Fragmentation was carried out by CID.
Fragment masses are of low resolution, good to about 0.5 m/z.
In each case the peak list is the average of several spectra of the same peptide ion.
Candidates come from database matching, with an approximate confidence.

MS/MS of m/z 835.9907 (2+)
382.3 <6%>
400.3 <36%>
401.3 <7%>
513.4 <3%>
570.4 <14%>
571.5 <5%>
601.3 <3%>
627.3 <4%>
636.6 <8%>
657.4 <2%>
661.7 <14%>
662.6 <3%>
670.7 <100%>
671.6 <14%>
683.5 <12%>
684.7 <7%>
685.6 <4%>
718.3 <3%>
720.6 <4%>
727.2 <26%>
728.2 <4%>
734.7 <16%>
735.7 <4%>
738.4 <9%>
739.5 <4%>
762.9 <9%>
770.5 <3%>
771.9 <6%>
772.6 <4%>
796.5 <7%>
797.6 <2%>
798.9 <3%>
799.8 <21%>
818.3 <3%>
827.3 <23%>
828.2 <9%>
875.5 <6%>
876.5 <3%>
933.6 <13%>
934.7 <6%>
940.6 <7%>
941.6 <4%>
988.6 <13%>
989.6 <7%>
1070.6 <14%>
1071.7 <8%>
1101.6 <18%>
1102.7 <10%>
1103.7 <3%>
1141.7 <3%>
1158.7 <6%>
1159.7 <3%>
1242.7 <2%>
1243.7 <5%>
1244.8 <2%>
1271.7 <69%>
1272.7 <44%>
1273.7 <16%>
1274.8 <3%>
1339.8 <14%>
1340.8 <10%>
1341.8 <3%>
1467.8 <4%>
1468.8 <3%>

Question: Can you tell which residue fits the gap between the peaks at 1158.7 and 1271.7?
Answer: The gap comes to 113.0. The residue that fits is leucine or isoleucine (L/I), residue mass 113.1.

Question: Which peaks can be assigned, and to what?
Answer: 400.3 (y(4)), 513.4 (y(5)), 570.4 (y(6)), 683.5 (y(7)), 796.5 (y(8)), 933.6 (y(9)), 1070.6 (y(10)), 1141.7 (y(11)), 1242.7 (y(12)), 1339.8 (y(13)), 670.7 (y(13)++), 727.2 (y(14)++), 601.3 (b(6)), 738.4 (b(7)), 875.5 (b(8)), 988.6 (b(9)), 1101.6 (b(10)), 1158.7 (b(11)), 1271.7 (b(12)), 636.6 (b(12)++), 1467.8 (b(14)), 734.7 (b(14)++), 382.3 (y(4)-H2O), 1243.7 (a(12)), 762.9 (b(15)++ or y(15)++), 827.3 (precursor-H2O++), 739.5 (b(7) M+1), 797.6 (y(8) M+1), 876.5 (b(8) M+1), 934.7 (y(9) M+1), 989.6 (b(9) M+1), 1071.7 (y(10) M+1), 1102.7 (b(10) M+1), 1159.7 (b(11) M+1), 1272.7 (b(12) M+1), 1340.8 (y(13) M+1), 1468.8 (b(14) M+1)

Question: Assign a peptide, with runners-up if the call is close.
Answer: FALPTAHHILGLPVGK
Conf.: very strong

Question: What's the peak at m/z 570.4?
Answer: Ion y(6) is the peak at m/z 570.4: the last 6 residues (GLPVGK), charge 1+.